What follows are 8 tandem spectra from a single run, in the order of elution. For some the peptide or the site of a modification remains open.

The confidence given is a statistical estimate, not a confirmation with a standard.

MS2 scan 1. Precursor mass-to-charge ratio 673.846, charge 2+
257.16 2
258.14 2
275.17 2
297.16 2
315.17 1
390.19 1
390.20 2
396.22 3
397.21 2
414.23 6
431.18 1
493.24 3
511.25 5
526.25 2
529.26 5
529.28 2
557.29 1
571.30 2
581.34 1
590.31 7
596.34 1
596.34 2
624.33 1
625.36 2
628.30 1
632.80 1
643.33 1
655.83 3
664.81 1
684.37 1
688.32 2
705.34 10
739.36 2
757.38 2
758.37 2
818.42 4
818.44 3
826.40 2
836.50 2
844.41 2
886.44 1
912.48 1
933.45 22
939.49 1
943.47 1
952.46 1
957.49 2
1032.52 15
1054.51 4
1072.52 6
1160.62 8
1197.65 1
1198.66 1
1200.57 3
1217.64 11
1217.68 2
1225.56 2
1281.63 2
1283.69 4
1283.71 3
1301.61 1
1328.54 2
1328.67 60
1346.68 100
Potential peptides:
1) EGKVDIDSIDQK, probability 0.99
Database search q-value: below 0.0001
Assignments: y2-H2O at 257.16, y2-NH3 at 258.14, y2 at 275.17, b3-H2O at 297.16, b3 at 315.17, y3 at 390.20, b4-H2O at 396.22, b4-NH3 at 397.21, b4 at 414.23, internal-DIDS at 431.18, b5-H2O at 511.25, b5 at 529.26, y5 at 590.31, b6-H2O at 624.33, y6-NH3 at 688.32, y6 at 705.34, b7-H2O at 739.36, b7 at 757.38, y7 at 818.42, b8-H2O at 826.40, b8 at 844.41, y8 at 933.45, b9-H2O at 939.49, b9 at 957.49, y9 at 1032.52, b10-H2O at 1054.51, b10 at 1072.52, y10 at 1160.62, b11 at 1200.57, y11 at 1217.64, parent at 1346.68

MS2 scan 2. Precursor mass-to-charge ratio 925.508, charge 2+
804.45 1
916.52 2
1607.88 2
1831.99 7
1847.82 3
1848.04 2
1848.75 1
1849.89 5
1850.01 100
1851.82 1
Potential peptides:
1) EINKSQEKYEVLLTR, probability 0.30
2) EINKSQEKYEVILTR, probability 0.30
Mass alone cannot separate the I and L versions.
Assignments for the leading candidate: y13^2 at 804.45, y13 at 1607.88, parent at 1850.01

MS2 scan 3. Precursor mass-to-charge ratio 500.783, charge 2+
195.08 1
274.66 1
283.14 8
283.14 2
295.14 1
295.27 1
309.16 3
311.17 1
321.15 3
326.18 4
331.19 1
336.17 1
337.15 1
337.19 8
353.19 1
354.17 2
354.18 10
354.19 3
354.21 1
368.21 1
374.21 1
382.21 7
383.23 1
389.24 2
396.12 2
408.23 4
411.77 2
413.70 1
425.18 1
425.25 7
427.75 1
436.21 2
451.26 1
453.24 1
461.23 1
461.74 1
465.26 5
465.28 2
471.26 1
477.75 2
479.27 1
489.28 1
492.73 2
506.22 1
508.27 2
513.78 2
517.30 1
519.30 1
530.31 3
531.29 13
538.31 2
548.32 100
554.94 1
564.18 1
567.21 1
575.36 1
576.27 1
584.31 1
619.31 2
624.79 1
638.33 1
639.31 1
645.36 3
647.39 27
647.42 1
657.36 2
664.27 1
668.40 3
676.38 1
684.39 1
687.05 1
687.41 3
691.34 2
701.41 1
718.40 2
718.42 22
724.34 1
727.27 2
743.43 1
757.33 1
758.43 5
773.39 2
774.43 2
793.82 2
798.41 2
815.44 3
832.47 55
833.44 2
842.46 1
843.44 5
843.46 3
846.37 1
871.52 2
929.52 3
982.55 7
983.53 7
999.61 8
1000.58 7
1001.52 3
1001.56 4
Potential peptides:
1) APNAVPIYR, probability 0.99
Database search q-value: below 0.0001
Assignments: y4^2 at 274.66, b3 at 283.14, y2-NH3 at 321.15, a4 at 326.18, b4-H2O at 336.17, b4-NH3 at 337.15, b4 at 354.18, internal-PNAV at 382.21, y3 at 451.26, b5 at 453.24, y8^2 at 465.26, y4-H2O at 530.31, y4-NH3 at 531.29, y4 at 548.32, y5 at 647.39, y6 at 718.42, y7-NH3 at 815.44, y7 at 832.47, y8 at 929.52

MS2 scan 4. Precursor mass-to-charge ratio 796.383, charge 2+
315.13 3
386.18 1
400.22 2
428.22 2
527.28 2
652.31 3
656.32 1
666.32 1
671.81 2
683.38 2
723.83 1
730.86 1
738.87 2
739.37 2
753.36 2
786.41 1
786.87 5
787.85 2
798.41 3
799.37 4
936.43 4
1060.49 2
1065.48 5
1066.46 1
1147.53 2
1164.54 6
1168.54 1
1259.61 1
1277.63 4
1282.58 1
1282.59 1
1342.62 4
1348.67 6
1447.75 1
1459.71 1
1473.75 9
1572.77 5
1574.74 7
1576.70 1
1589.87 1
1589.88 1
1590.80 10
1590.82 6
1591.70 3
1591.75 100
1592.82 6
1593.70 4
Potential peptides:
1) DQAIVEHFNNNYK, probability 0.99
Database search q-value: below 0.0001
Assignments: b3 at 315.13, a4 at 400.22, b4 at 428.22, b5 at 527.28, y5 at 652.31, b6 at 656.32, y11-NH3^2 at 666.32, y12^2 at 738.87, y12^2+i at 739.37, y6 at 799.37, y7 at 936.43, y8 at 1065.48, y9-NH3 at 1147.53, y9 at 1164.54, b10 at 1168.54, y10-H2O at 1259.61, y10 at 1277.63, b11 at 1282.59, y11 at 1348.67, y12-NH3 at 1459.71, parent at 1591.75

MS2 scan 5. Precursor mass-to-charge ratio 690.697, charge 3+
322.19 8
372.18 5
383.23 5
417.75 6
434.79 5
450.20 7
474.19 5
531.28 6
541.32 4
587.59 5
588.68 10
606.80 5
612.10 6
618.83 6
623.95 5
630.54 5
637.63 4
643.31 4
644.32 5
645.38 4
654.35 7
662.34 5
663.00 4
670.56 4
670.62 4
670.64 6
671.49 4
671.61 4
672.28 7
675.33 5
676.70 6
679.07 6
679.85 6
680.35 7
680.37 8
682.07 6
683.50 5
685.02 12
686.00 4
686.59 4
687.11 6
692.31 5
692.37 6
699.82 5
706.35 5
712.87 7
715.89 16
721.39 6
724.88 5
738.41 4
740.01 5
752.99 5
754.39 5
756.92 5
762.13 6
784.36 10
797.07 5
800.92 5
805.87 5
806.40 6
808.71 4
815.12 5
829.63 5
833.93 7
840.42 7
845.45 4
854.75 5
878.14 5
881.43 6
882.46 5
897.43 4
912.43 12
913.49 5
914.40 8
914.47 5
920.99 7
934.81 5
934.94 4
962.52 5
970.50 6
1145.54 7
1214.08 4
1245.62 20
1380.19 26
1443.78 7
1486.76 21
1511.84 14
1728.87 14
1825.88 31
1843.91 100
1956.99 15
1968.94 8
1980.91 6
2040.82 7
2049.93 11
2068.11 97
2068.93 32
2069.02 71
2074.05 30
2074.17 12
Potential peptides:
1) LIDELQLVRDENTPADTK, probability 0.90
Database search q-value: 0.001
Assignments: y5 at 531.28, b11-NH3^2 at 654.35, y12^2 at 679.85, y12^2+i at 680.35, parent-NH3^3 at 685.02, b15-H2O^2 at 845.45, y17-NH3^2 at 970.50, y11 at 1245.62, y13 at 1486.76, y15 at 1728.87, y16-H2O at 1825.88, y16 at 1843.91, y17 at 1956.99

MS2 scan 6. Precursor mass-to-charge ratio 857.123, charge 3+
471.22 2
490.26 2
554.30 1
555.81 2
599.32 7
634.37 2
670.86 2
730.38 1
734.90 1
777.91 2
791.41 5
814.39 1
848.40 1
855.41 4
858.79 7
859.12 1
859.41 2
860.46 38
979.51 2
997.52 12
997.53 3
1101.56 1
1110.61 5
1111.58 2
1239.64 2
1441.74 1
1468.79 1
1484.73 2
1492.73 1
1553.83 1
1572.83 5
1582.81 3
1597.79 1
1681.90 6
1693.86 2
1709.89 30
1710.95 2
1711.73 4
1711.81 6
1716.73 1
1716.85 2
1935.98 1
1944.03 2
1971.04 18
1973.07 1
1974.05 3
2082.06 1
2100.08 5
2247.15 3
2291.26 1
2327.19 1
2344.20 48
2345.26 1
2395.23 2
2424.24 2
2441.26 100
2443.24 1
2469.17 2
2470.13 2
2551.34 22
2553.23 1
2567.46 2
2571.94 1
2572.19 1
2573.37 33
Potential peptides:
1) KPPFEPYIEKTELHPEGAIFAR, probability 0.99
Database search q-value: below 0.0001
Assignments: internal-PPFE at 471.22, y9-H2O^2 at 490.26, y10^2 at 555.81, b5 at 599.32, y6 at 634.37, y12^2 at 670.86, b12^2 at 730.38, y13^2 at 734.90, y8 at 860.46, y9-H2O at 979.51, y9 at 997.52, b9 at 1101.56, y10 at 1110.61, b12-H2O at 1441.74, y13 at 1468.79, b13 at 1572.83, a14 at 1681.90, b14 at 1709.89, b16 at 1935.98, y17 at 1971.04, y18-H2O at 2082.06, y18 at 2100.08, y19 at 2247.15, y20-NH3 at 2327.19, y20 at 2344.20, b21 at 2395.23, y21-NH3 at 2424.24, y21 at 2441.26

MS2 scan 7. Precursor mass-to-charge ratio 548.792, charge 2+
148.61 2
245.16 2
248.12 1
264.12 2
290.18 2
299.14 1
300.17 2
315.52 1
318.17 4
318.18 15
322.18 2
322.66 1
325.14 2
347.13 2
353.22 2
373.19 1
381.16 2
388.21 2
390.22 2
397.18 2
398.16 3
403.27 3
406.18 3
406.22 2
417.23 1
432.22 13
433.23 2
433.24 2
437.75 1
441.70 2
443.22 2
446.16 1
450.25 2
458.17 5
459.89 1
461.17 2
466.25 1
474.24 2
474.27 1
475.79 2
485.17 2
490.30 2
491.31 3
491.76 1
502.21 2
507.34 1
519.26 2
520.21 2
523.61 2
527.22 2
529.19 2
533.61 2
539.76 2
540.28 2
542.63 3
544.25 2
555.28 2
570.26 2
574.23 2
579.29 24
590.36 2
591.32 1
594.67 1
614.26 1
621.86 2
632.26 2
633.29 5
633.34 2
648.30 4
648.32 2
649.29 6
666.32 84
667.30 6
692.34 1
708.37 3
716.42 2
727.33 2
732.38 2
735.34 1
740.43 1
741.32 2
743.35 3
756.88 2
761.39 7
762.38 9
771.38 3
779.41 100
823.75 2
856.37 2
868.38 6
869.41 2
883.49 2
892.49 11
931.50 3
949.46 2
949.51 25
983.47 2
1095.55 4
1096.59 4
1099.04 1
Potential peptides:
1) FGILSFNGNK, probability 0.99
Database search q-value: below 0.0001
Assignments: a3 at 290.18, b3-H2O at 300.17, b3 at 318.18, y4 at 432.22, y8-H2O^2 at 437.75, y9-H2O^2 at 466.25, parent-NH3^2 at 540.28, y5 at 579.29, y6-H2O at 648.30, y6-NH3 at 649.29, y6 at 666.32, b7-H2O at 761.39, b7-NH3 at 762.38, b7 at 779.41, y8 at 892.49, y9-H2O at 931.50, y9 at 949.51

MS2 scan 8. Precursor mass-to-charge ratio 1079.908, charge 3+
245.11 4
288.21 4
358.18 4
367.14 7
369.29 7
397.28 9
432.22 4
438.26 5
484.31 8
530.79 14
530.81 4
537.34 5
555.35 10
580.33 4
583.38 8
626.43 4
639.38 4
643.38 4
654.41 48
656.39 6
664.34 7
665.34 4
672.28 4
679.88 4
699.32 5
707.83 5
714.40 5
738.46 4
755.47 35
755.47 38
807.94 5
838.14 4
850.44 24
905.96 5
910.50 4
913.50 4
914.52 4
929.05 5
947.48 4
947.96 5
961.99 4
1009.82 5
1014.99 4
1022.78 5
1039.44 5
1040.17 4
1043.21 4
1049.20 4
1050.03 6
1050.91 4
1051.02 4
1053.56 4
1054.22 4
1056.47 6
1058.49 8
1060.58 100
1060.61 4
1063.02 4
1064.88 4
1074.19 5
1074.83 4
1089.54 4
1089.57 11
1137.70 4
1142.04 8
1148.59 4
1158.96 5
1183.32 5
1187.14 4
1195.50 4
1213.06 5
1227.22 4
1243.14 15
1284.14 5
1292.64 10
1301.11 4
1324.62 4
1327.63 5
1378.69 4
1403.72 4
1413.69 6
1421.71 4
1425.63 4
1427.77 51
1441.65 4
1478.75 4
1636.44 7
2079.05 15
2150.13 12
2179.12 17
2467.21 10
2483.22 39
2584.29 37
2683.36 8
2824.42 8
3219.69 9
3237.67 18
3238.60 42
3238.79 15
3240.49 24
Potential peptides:
1) AVLISAVTPIM[Oxidation]VQNENNPNGVPISVFNDIR, probability 0.90
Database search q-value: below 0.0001
Assignments: y2 at 288.21, internal-PIM[Oxidation] at 358.18, a4 at 369.29, b4 at 397.28, b5 at 484.31, y9^2 at 530.79, b6-H2O at 537.34, b6 at 555.35, y10^2 at 580.33, b7 at 654.41, y5 at 664.34, b8 at 755.47, y7 at 850.44, y9 at 1060.58, y23-NH3^2 at 1284.14, y23^2 at 1292.64, y13 at 1427.77, b20 at 2079.05, y22 at 2483.22, y23 at 2584.29, y24 at 2683.36, y26-NH3 at 2824.42, parent at 3237.67

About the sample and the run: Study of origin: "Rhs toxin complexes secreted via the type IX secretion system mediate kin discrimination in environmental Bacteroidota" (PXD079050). This sample is of Chryseobacterium nematophagum origin. Experimental condition: material: culture supernatant (secreted proteins); time: overnight culture; extract: TCA precipitation. Protease: trypsin. Spectra were acquired on timsTOF HT.